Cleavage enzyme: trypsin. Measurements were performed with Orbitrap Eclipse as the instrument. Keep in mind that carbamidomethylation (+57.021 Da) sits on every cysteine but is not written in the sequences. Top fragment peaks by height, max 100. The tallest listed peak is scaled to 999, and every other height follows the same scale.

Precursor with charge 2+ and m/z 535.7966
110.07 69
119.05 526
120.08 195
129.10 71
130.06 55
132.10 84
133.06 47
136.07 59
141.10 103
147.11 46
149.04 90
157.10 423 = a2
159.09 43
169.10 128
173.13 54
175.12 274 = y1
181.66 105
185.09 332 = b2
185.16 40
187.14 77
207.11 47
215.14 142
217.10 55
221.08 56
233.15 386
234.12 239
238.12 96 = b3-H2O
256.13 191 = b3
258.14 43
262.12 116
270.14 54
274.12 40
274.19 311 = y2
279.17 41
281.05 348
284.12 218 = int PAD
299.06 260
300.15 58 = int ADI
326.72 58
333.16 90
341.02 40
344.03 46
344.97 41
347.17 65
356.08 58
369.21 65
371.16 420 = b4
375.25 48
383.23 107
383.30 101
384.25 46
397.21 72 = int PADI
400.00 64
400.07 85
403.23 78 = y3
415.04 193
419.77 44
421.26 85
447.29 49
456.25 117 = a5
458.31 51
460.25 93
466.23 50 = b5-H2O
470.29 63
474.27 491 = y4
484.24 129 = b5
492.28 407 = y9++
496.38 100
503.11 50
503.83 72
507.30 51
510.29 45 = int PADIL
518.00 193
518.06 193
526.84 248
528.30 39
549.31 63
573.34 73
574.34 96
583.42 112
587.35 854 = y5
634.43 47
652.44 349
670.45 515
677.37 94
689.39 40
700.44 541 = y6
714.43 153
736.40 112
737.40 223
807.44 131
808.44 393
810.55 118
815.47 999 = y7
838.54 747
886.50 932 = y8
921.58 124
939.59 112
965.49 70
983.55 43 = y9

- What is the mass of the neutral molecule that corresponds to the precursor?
  From (m/z − 1.00728) × 2 we get 1069.579 Da.

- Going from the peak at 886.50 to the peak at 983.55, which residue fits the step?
  Taking the difference yields 97.05, in agreement with proline (P), residue mass 97.05.

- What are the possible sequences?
  SPADILAEVR, 99%
Apparently also in the isolation window: NFAYLIGDR [z=2] - 262.12 b2, 333.16 b3, 347.17 y3, 460.25 y4, 573.34 y5, 736.40 y6, 807.44 y7